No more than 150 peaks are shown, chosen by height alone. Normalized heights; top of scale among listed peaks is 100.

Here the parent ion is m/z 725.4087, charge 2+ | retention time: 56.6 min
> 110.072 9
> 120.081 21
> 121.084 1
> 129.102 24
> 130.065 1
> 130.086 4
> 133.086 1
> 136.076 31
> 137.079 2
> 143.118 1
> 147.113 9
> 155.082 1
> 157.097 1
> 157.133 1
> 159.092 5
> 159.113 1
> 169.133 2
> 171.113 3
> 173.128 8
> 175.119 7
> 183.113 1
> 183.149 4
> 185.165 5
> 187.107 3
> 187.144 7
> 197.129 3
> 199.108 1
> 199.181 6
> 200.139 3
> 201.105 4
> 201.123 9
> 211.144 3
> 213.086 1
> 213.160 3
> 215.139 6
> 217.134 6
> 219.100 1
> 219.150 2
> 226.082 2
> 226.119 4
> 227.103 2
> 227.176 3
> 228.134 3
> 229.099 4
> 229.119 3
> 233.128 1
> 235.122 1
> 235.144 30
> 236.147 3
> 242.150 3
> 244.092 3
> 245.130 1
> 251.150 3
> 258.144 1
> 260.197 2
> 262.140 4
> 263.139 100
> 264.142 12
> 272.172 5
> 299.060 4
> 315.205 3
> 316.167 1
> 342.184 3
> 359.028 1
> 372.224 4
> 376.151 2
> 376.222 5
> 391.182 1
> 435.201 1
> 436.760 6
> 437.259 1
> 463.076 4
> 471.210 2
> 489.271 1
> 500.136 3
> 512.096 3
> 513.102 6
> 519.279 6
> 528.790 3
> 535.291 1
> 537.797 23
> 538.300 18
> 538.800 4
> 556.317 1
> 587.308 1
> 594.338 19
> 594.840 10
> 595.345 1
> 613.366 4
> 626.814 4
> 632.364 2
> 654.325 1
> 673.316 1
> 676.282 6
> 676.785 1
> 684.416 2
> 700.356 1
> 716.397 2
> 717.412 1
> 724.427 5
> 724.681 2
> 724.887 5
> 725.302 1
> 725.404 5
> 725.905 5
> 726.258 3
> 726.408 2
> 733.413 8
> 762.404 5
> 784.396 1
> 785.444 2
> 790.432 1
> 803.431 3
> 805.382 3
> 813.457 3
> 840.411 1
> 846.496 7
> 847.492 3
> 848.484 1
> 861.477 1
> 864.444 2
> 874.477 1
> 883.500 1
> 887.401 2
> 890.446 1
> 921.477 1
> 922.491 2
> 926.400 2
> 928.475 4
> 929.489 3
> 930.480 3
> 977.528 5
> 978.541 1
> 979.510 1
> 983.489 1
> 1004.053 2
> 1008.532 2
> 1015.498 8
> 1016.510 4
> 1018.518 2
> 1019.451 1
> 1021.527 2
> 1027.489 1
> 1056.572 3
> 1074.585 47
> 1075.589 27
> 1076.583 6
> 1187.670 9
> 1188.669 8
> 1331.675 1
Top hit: YVLPMLTIKEDK, 99%
PTMs: none
Formula: C67H112N14O19S
Precursor error: +5.5 ppm
Intensity explained: 63%
Cleavages seen: 10 of 11
Protein: Leucine--tRNA ligase, cytoplasmic (LARS1, Q9P2J5)
Location: 373-384
Protein's organism: Homo sapiens
Ions assigned:
147.113 → y1
262.140 → y2
391.182 → y3
519.279 → y4
632.364 → y5
733.413 → y6
846.496 → y7
977.528 → y8
489.271 → y8++
1074.585 → y9
537.797 → y9++
1187.670 → y10
594.338 → y10++
263.139 → b2
376.222 → b3
129.102 → y1-H2O
130.086 → y1-NH3
1056.572 → y9-H2O
528.790 → y9-H2O++
245.130 → b2-H2O
235.144 → a2
716.397 → parent-H2O++
725.404 → parent++
183.149 → LP-CO internal
185.165 → VL-CO internal
187.144 → LT-CO internal
197.129 → LT-H2O internal
201.105 → PM-CO internal
211.144 → LP internal
213.160 → VL internal
215.139 → LT internal
229.099 → PM internal
258.144 → KE internal
342.184 → LPM internal
556.317 → PMLTI internal
684.416 → PMLTIK internal
136.076 → imm Y
137.079 → imm Y isotope
236.147 → a2 isotope
264.142 → b2 isotope
538.300 → y9++ isotope
538.800 → y9++ 2nd isotope
594.840 → y10++ isotope
595.345 → y10++ 2nd isotope
725.905 → parent++ isotope
726.408 → parent++ 2nd isotope
847.492 → y7 isotope
1075.589 → y9 isotope
1188.669 → y10 isotope

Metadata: This sample is of Homo sapiens origin. Method used for fragmentation: HCD.